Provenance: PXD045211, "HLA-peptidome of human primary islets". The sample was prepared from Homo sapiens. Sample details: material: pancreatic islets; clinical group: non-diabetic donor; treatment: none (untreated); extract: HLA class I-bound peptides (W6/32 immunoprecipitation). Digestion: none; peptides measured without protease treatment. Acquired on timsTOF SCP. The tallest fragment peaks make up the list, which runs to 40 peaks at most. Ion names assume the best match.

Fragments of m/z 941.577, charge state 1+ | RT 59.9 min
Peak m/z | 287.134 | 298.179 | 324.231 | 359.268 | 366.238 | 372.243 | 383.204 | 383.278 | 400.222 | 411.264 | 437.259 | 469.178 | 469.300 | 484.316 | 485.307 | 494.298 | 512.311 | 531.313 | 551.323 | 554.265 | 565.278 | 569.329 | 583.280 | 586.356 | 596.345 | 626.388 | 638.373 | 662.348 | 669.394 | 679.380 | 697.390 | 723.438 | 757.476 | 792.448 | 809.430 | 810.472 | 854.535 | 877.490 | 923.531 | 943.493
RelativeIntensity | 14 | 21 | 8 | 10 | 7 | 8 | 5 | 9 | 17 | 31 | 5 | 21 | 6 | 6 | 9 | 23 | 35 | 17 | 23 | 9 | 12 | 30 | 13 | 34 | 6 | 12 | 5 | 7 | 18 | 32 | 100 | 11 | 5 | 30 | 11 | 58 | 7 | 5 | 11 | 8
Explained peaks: 287.134 = int TGQ | 298.179 = b3 | 324.231 = int PLL | 400.222 = int LTGQ | 411.264 = b4 | 484.316 = a5 | 494.298 = b5-H2O | 512.311 = b5 | 531.313 = y5 | 551.323 = b6-H2O | 569.329 = b6 | 626.388 = y6-H2O | 669.394 = a7 | 679.380 = b7-H2O | 697.390 = b7 | 757.476 = y7 | 810.472 = b8 | 854.535 = y8
Sequence: SPLLTGQIL (near certain, 98%)
Mods: none
Elemental formula: C43H76N10O13
Calculated monoisotopic mass: 940.5593 Da
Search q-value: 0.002
Source protein: Conserved oligomeric Golgi complex subunit 2 (COG2, Q14746)
Location: 162-170
Precursor neutral mass: 940.570 Da
Stretches of unproven order: none